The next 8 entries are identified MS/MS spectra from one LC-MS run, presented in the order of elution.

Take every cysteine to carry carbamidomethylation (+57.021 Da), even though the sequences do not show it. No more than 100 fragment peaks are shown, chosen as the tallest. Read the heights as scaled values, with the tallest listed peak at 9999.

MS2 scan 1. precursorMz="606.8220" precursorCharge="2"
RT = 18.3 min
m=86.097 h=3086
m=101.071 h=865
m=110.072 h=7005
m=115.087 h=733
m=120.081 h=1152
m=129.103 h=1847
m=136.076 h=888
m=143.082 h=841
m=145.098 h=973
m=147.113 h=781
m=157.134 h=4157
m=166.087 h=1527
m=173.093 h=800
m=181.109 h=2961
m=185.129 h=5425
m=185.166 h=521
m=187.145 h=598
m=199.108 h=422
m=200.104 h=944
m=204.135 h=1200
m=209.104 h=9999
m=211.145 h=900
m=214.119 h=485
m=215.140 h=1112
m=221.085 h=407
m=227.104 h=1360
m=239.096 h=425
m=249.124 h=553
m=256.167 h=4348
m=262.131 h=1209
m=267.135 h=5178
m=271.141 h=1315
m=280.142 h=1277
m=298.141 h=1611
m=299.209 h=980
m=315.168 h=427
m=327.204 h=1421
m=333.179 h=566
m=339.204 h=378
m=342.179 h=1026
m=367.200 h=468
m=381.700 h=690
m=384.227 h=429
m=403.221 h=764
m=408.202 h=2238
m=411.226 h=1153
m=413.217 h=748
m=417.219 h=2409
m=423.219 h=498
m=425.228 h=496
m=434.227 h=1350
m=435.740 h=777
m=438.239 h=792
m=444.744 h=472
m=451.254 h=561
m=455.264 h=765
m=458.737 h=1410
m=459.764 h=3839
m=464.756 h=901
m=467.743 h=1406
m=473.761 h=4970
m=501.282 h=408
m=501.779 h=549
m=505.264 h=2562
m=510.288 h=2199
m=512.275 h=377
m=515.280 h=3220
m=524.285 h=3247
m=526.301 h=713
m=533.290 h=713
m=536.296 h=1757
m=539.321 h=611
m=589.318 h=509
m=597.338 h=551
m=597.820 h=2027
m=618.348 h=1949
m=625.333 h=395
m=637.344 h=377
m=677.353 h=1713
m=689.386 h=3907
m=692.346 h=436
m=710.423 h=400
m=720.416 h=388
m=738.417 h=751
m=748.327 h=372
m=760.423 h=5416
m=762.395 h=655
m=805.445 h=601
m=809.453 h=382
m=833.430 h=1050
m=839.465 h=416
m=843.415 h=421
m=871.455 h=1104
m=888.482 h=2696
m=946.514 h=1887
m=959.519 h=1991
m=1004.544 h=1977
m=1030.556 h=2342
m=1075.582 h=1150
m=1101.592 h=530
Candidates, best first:
  HAAQKPEALTF	99%
Modifications: none
Error: -0.3 ppm
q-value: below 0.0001
Observed mass: 1211.629 Da
Assigned peaks: {"y1": 166.09, "y2": 267.14, "y4": 451.25, "y6": 677.35, "y7": 805.45, "y9": 1004.54, "y10": 1075.58, "b2": 209.10, "b3": 280.14, "b4": 408.20, "b5": 536.30, "b7": 762.40, "b7^2": 381.70, "b8": 833.43, "b8^2": 417.22, "b9": 946.51, "b9^2": 473.76, "b10^2": 524.29, "y2-18": 249.12, "b3-18": 262.13, "b9-18^2": 464.76, "b10-18^2": 515.28, "a2": 181.11, "p-18^2": 597.82, "int(AA-28)": 115.09, "int(AA)": 143.08, "int(AL-28)": 157.13, "int(AL)": 185.13, "int(LT-28)": 187.15, "int(PE-28)": 199.11, "int(AQ)": 200.10, "int(LT)": 215.14, "int(PE)": 227.10, "int(AAQ)": 271.14, "int(PEA)": 298.14, "int(PEAL)": 411.23, "int(PEALT)": 512.28, "immonium L/I": 86.10, "immonium Q": 101.07, "immonium H": 110.07, "immonium F": 120.08}

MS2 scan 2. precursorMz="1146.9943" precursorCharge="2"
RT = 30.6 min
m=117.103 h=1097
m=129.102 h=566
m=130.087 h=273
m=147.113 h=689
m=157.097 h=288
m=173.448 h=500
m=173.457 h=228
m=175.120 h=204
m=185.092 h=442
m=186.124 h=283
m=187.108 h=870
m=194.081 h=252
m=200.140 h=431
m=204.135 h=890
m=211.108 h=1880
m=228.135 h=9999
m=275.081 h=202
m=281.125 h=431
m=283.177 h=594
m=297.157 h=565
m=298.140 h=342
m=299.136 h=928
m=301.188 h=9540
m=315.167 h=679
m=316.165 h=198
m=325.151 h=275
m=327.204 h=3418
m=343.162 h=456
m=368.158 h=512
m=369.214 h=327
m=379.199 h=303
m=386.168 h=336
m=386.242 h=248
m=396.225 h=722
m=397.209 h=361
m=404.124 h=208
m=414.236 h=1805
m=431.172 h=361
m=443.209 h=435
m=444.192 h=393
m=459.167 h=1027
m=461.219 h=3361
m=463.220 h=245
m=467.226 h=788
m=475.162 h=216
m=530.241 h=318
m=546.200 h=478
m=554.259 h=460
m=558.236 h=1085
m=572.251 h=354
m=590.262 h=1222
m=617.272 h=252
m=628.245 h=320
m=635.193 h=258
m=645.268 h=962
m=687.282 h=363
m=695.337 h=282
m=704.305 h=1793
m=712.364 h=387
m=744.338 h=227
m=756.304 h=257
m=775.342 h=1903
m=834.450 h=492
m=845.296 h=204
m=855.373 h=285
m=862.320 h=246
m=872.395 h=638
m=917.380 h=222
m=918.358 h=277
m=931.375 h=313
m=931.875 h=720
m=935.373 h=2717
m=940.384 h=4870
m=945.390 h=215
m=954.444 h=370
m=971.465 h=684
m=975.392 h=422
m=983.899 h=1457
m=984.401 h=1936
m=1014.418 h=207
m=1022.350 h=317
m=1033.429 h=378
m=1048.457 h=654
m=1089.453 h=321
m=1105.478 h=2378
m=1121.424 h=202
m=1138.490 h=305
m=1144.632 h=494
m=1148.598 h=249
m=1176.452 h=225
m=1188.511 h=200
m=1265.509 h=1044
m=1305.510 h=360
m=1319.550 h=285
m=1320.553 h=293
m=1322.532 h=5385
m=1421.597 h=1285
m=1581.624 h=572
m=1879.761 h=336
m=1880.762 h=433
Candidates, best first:
  VQVSPSNCVGCGLCANECPGK	99%
Modifications: only the fixed ones
Error: -0.7 ppm
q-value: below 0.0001
Observed mass: 2291.974 Da
Assigned peaks: {"y1": 147.11, "y2": 204.14, "y3": 301.19, "y4": 461.22, "y5": 590.26, "y6": 704.31, "y7": 775.34, "y8": 935.37, "y9": 1048.46, "y10": 1105.48, "y11": 1265.51, "y12": 1322.53, "y13": 1421.60, "y14": 1581.62, "y17": 1879.76, "y17^2": 940.38, "y18^2": 983.90, "y19^2": 1033.43, "b2": 228.14, "b3": 327.20, "b4": 414.24, "b7": 712.36, "b8": 872.40, "b9": 971.47, "b11": 1188.51, "y1-18": 129.10, "y1-17": 130.09, "y2-18": 186.12, "y2-17": 187.11, "y3-18": 283.18, "y4-18": 443.21, "y4-17": 444.19, "y5-18": 572.25, "y6-17": 687.28, "y12-17": 1305.51, "y17-18^2": 931.38, "y17-17^2": 931.88, "y18-17^2": 975.39, "b2-17": 211.11, "b4-18": 396.23, "b4-17": 397.21, "b7-17": 695.34, "b8-17": 855.37, "b9-17": 954.44, "a2": 200.14, "a4": 386.24, "p-17^2": 1138.49, "int(VG)": 157.10, "int(SP)": 185.09, "int(NC)": 275.08, "int(PSN-18)": 281.13, "int(QVS-18)": 297.16, "int(PSN)": 299.14, "int(QVS)": 315.17, "int(SPSN)": 386.17, "int(NEC)": 404.12, "int(NCVG)": 431.17, "int(PSNC)": 459.17, "int(CANE)": 475.16, "int(PSNCV)": 558.24, "y18^2 13C": 984.40, "y17 13C": 1880.76}

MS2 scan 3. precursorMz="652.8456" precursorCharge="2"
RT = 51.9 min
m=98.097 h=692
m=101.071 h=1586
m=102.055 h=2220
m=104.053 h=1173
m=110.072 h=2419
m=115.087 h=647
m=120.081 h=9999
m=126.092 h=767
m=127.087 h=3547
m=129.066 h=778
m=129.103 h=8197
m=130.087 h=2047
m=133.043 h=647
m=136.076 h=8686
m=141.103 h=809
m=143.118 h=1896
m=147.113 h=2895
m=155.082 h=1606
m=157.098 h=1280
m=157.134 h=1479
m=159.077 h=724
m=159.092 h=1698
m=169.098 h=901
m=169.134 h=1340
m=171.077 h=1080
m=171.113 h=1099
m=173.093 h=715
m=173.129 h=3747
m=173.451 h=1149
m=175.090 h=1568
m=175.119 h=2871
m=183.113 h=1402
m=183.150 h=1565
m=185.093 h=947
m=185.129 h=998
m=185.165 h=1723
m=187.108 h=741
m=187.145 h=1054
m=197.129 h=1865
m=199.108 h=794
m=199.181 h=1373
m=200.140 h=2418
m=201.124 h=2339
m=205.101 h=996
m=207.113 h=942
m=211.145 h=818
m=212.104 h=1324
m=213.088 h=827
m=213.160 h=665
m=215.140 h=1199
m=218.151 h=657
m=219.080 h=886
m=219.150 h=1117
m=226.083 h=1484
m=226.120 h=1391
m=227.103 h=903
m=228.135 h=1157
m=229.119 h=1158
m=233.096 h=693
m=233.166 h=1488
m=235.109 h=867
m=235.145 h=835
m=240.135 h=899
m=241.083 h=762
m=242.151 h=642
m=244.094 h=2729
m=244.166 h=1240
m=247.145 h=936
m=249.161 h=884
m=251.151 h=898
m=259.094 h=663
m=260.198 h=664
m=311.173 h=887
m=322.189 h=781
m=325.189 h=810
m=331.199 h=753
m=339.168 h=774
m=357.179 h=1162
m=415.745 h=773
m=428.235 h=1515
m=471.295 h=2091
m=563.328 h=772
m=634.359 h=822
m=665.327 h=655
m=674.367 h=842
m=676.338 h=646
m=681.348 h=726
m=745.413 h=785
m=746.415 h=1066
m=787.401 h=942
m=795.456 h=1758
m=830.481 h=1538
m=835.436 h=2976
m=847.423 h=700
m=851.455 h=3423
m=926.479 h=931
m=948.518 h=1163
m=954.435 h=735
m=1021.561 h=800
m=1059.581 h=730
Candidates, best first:
  ENLLGLEGQGFK	90%
Modifications: none
Error: -0.4 ppm
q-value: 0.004
Observed mass: 1303.677 Da
Assigned peaks: {"y1": 147.11, "y6": 665.33, "y8": 835.44, "y9": 948.52, "b2": 244.09, "b3": 357.18, "y1-18": 129.10, "y1-17": 130.09, "b2-18": 226.08, "b3-18": 339.17, "a1": 102.06, "immonium Q": 101.07, "immonium F": 120.08}

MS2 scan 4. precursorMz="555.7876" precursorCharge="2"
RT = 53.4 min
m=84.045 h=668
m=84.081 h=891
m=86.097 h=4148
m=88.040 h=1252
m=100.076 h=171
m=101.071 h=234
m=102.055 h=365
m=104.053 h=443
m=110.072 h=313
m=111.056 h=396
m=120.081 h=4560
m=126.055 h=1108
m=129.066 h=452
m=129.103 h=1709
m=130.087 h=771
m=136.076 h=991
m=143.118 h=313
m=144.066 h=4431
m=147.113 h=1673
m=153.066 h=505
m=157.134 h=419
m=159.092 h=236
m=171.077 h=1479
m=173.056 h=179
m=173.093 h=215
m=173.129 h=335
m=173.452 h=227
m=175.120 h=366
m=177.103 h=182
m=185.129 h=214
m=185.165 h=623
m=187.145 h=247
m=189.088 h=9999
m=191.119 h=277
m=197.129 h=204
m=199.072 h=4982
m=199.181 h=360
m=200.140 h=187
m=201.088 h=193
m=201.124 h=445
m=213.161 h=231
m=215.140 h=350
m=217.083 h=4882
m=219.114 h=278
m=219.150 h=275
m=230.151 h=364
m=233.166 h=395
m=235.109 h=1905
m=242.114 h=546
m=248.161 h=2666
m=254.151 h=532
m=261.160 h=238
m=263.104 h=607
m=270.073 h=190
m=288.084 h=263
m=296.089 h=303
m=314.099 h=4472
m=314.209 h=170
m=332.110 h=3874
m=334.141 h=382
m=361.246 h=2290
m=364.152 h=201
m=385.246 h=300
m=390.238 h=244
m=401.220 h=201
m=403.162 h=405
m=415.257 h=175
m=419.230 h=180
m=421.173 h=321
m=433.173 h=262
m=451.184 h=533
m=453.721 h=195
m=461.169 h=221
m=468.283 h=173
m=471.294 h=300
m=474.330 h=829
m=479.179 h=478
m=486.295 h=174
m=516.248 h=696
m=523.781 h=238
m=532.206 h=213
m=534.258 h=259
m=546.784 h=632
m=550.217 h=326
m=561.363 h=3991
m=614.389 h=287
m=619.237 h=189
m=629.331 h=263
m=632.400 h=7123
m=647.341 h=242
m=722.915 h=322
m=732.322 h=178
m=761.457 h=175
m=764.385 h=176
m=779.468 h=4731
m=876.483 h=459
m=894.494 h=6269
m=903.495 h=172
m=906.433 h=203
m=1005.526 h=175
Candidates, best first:
  DTDFASILTK	99%
Modifications: none
Error: +0.2 ppm
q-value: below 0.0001
Observed mass: 1109.561 Da
Assigned peaks: {"y1": 147.11, "y2": 248.16, "y3": 361.25, "y4": 474.33, "y5": 561.36, "y6": 632.40, "y7": 779.47, "y7^2": 390.24, "y8": 894.49, "b2": 217.08, "b3": 332.11, "b4": 479.18, "b5": 550.22, "y1-18": 129.10, "y1-17": 130.09, "y2-18": 230.15, "y6-18": 614.39, "y7-18": 761.46, "y8-18": 876.48, "b2-18": 199.07, "b3-18": 314.10, "b4-18": 461.17, "b5-18": 532.21, "b6-18": 619.24, "b7-18": 732.32, "a1": 88.04, "a2": 189.09, "a4": 451.18, "p-18^2": 546.78, "int(SI-28)": 173.13, "int(LT-28)": 187.15, "int(FA-28)": 191.12, "int(LT-18)": 197.13, "int(SI)": 201.12, "int(LT)": 215.14, "int(FA)": 219.11, "int(DF-28)": 235.11, "int(DF)": 263.10, "int(SIL)": 314.21, "int(DFA)": 334.14, "int(TDF)": 364.15, "int(ASIL)": 385.25, "int(SILT)": 415.26, "int(FASI)": 419.23, "int(DFAS)": 421.17, "immonium K-17": 84.08, "immonium L/I": 86.10, "immonium F": 120.08}

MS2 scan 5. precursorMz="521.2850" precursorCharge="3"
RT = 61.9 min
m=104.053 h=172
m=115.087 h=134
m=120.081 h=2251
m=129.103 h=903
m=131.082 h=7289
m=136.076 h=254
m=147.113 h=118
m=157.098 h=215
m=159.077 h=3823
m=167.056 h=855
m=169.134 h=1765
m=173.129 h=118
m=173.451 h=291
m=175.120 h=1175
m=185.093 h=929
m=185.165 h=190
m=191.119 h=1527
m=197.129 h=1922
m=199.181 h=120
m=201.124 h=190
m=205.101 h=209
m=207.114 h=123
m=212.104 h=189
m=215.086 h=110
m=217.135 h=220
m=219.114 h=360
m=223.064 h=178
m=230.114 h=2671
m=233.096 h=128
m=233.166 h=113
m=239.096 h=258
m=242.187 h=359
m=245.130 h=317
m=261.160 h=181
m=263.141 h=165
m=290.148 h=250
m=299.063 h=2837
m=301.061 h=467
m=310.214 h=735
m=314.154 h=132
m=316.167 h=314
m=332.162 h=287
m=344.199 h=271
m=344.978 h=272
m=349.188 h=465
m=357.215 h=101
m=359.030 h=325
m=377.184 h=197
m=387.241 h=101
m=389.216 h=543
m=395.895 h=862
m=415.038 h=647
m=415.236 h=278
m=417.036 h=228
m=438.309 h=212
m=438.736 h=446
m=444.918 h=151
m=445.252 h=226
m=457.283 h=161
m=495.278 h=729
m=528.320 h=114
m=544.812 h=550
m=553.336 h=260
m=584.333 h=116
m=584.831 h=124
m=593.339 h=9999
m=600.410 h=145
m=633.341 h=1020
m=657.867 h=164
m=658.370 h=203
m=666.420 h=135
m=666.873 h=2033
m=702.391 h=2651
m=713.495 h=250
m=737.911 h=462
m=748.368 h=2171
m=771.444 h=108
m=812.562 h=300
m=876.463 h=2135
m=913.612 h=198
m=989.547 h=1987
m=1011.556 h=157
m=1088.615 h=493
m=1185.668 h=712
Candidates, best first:
  SAAFPVIKDLMVDR	99%
Modifications: none
Error: -0.1 ppm
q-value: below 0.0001
Observed mass: 1560.833 Da
Assigned peaks: {"y1": 175.12, "y2": 290.15, "y3": 389.22, "y5": 633.34, "y6": 748.37, "y7": 876.46, "y7^2": 438.74, "y8": 989.55, "y8^2": 495.28, "y9": 1088.62, "y9^2": 544.81, "y10": 1185.67, "y10^2": 593.34, "y11^2": 666.87, "y11^3": 444.92, "y12^2": 702.39, "y13^2": 737.91, "b2": 159.08, "b3": 230.11, "b4": 377.18, "y10-18^2": 584.33, "y10-17^2": 584.83, "y11-18^2": 657.87, "b3-18": 212.10, "a2": 131.08, "a4": 349.19, "int(PV-28)": 169.13, "int(AF-28)": 191.12, "int(PV)": 197.13, "int(FP-28)": 217.14, "int(AF)": 219.11, "int(IK)": 242.19, "int(FP)": 245.13, "int(PVI)": 310.21, "int(AFP)": 316.17, "int(FPV)": 344.20, "int(IKD)": 357.22, "int(AFPV)": 415.24, "int(PVIK)": 438.31, "int(FPVI)": 457.28, "int(PVIKD)": 553.34, "int(PVIKDL)": 666.42, "immonium M": 104.05, "immonium F": 120.08, "y11^3 13C": 445.25, "y11-18^2 13C": 658.37}

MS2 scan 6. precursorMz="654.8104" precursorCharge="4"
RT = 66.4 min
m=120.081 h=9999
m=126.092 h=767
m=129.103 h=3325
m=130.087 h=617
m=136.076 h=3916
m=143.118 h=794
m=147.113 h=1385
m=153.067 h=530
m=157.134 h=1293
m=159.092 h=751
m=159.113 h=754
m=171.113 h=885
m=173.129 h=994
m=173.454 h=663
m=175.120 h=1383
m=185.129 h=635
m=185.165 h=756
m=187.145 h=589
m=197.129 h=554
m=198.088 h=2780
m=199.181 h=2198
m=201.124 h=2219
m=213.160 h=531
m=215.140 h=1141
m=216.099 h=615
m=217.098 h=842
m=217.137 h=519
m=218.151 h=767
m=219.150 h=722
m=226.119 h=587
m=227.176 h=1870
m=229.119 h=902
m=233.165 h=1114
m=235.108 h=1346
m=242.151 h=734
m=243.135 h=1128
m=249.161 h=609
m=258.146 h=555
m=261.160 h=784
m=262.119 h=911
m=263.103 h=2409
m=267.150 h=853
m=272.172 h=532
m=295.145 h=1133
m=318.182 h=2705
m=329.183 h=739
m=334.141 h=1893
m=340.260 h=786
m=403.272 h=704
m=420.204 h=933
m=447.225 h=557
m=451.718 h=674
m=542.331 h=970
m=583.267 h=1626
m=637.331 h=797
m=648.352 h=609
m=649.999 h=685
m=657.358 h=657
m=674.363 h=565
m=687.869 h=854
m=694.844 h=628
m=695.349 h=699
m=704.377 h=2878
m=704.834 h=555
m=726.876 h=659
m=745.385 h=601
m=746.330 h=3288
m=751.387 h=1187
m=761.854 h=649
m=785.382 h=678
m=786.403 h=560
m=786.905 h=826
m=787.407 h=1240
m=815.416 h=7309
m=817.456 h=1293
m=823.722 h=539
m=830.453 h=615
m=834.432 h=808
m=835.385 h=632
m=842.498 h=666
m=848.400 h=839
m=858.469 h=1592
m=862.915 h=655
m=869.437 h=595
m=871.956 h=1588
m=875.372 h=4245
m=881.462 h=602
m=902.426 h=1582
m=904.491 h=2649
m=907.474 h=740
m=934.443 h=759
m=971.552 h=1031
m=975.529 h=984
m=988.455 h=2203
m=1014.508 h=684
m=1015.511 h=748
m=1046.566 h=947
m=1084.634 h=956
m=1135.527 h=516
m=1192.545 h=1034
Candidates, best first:
  FDGWDKVVFNTMQSGQWGKEEK	90%
Modifications: none
Error: +0.4 ppm
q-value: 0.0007
Observed mass: 2615.212 Da
Assigned peaks: {"y1": 147.11, "y4^2": 267.15, "y12^2": 704.83, "y13^2": 761.85, "y14^2": 835.39, "y16^2": 934.44, "y20^3": 785.38, "y21^3": 823.72, "b2": 263.10, "b7": 848.40, "y1-18": 129.10, "y1-17": 130.09, "y2-18": 258.15, "a2": 235.11, "immonium F": 120.08, "immonium W": 159.09}
Probably co-isolated: LGFLEYYMNR, charge 2, m/z 653.32; its peaks: b2 171.11, y1 175.12, b3 318.18, y3 420.20, y4 583.27, y5 746.33, y6 875.37, y7 988.46, y8 1135.53, y9 1192.55

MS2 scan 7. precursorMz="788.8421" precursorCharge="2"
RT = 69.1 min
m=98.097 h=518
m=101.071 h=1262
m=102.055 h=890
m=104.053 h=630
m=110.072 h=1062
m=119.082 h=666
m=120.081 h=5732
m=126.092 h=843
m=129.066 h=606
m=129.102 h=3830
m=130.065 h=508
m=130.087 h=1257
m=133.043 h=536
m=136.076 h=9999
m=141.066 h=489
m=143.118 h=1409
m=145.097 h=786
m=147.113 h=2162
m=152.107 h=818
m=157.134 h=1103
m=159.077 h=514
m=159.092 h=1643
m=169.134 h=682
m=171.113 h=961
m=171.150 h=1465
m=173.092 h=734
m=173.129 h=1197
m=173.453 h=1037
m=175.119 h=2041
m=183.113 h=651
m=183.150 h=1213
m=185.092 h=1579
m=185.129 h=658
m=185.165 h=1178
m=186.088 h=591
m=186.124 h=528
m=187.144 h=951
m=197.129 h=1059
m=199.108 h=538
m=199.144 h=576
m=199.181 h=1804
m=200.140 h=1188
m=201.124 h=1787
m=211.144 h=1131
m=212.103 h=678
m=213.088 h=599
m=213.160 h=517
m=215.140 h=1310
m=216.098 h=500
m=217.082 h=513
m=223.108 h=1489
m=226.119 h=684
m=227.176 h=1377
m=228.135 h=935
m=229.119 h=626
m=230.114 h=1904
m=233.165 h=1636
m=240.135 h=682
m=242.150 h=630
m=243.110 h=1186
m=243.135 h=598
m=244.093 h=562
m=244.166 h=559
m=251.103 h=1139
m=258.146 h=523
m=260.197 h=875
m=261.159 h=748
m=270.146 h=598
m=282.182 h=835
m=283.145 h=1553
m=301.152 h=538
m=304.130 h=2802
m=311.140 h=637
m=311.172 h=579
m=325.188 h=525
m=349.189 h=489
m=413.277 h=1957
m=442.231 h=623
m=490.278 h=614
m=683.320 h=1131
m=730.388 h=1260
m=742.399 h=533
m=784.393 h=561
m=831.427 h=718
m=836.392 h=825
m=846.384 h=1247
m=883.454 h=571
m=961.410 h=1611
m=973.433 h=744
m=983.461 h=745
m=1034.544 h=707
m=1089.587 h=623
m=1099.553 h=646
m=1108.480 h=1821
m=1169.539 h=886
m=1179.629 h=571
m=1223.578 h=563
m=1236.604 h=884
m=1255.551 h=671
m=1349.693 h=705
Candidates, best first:
  GTYFFDYGNSFMK	99%
Modifications: none
Error: -0.5 ppm
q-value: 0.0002
Observed mass: 1575.670 Da
Assigned peaks: {"y1": 147.11, "y6": 683.32, "y7": 846.38, "y8": 961.41, "y9": 1108.48, "y10": 1255.55, "b2": 159.08, "y1-18": 129.10, "y1-17": 130.09, "b2-18": 141.07, "b3-18": 304.13, "immonium M": 104.05, "immonium F": 120.08, "immonium Y": 136.08}

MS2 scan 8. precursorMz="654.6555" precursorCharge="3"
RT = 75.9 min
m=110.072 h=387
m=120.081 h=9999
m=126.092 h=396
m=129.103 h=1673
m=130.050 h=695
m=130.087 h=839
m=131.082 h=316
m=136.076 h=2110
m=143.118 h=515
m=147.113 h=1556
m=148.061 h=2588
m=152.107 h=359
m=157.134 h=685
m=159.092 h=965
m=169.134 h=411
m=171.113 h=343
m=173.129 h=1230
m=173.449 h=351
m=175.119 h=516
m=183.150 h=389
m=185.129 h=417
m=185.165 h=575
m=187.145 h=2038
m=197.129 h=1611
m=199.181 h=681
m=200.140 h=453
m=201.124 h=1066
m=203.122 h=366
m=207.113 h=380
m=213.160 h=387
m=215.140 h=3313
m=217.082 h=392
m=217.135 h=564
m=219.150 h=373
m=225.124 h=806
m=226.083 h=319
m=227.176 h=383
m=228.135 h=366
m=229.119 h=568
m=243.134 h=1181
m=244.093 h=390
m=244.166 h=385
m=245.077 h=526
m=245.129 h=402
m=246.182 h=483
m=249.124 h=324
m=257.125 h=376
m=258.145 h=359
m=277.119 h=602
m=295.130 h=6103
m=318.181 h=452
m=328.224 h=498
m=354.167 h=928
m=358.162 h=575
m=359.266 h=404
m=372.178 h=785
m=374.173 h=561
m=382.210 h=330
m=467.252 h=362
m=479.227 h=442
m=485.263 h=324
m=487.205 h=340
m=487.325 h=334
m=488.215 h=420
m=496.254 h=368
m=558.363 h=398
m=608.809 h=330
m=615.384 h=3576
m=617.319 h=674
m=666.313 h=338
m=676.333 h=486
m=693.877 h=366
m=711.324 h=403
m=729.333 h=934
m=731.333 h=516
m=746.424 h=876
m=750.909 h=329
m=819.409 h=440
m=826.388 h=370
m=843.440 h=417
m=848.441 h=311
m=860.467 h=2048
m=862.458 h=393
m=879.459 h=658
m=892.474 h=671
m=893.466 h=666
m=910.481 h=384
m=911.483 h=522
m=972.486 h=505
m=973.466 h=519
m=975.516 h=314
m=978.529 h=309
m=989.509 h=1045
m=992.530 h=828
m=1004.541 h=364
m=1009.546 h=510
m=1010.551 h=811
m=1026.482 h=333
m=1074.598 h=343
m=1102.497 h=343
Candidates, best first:
  EIELEDPFENMGAQLVK	99%
Modifications: none
Error: -0.3 ppm
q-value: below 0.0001
Observed mass: 1960.945 Da
Assigned peaks: {"y1": 147.11, "y2": 246.18, "y3": 359.27, "y4": 487.33, "y4^2": 244.17, "y5": 558.36, "y6": 615.38, "y7": 746.42, "y8": 860.47, "y9": 989.51, "y11^2": 617.32, "b2": 243.13, "b3": 372.18, "b4": 485.26, "b6": 729.33, "b7": 826.39, "b9": 1102.50, "y1-18": 129.10, "y1-17": 130.09, "y8-17": 843.44, "y9-17": 972.49, "y11-17^2": 608.81, "b2-18": 225.12, "b3-18": 354.17, "b4-18": 467.25, "b6-18": 711.32, "a2": 215.14, "int(LV-28)": 185.17, "int(LV)": 213.16, "int(ED-28)": 217.08, "int(PF-28)": 217.14, "int(EN-18)": 226.08, "int(EN)": 244.09, "int(ED)": 245.08, "int(PF)": 245.13, "int(FE-28)": 249.12, "int(GAQ)": 257.13, "int(FE)": 277.12, "int(LED)": 358.16, "int(PFE)": 374.17, "int(ELED)": 487.21, "int(PFEN)": 488.22, "immonium F": 120.08}

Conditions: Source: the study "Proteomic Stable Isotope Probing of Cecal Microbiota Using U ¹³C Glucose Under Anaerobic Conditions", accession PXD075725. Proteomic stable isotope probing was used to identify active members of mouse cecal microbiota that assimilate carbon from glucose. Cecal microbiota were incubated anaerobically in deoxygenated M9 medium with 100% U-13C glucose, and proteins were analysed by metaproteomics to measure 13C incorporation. Recorded for this sample: organism: mouse cecal microbiota; treatment: 100% U-13C glucose labelling; medium: deoxygenated M9 medium with 0.3 g/L sodium thioglycolate; setting: anaerobic incubation. The proteins had been digested by trypsin. MS instrument: Orbitrap Fusion Lumos | fragmentation: HCD.